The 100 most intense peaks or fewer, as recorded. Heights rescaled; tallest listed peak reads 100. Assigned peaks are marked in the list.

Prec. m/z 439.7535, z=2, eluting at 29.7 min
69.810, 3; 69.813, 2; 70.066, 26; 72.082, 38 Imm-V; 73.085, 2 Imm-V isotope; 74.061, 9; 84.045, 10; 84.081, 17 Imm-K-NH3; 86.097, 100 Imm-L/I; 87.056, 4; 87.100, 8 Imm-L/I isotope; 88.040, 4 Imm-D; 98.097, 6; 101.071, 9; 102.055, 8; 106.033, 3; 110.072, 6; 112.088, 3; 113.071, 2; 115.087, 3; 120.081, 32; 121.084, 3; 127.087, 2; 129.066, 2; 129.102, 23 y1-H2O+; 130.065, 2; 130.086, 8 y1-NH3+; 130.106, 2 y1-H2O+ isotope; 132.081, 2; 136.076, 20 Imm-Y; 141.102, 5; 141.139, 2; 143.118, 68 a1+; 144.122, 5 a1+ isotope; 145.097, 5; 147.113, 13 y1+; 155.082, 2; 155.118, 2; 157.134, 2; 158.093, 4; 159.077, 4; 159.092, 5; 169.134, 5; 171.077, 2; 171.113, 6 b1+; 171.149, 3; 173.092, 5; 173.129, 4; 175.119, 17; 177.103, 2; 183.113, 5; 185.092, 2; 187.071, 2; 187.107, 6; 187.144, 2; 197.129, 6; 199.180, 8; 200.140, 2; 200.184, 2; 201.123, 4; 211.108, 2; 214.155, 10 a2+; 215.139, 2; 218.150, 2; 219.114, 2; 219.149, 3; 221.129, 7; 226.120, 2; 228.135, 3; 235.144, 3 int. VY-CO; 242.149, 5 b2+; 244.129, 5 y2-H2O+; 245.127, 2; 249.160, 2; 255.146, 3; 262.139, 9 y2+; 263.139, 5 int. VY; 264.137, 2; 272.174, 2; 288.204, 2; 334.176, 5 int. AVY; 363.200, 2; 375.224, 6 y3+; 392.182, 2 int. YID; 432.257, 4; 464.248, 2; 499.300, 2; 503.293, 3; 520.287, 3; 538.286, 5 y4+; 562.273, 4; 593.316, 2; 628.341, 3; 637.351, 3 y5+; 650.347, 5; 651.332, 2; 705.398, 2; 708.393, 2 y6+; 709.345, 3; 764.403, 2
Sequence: (cam)-LAVYIDK
Estimated probability: 75%
Also possible: n/a

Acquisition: The specimen is from Homo sapiens. The sample: strain: HBLAK; material: cultured cells; genotype: empty vector control; health: benign urothelial; medium: CnT-Prime epithelial culture medium. The proteins were cleaved with trypsin. The peptide ions were fragmented by HCD; the mass spectrometer was Q Exactive.